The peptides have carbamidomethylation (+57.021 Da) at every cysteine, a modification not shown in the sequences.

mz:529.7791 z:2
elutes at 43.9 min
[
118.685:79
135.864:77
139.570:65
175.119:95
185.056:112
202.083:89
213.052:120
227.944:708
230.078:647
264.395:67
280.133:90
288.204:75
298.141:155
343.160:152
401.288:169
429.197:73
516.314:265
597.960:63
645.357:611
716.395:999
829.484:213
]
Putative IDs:
  DNLAEDILR [0.99]
Molecular formula: C44H75N13O17
Mass error: +3.1 ppm
Explained intensity: 71%
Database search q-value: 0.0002
Order not shown by the fragments: D1-N2
Peak annotations:
175.119 y1
202.083 a2
213.052 b2-NH3
230.078 b2
288.204 y2
343.160 b3
401.288 y3
429.197 int(LAED)
516.314 y4
645.357 y5
716.395 y6
829.484 y7

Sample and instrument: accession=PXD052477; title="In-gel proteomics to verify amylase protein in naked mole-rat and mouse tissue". Species listed for the study: Mus musculus and Heterocephalus glaber. The sample: extract: in-gel tryptic digest. The peptides result from digestion with trypsin. The spectra come from Orbitrap Exploris 480, and fragmentation was by HCD.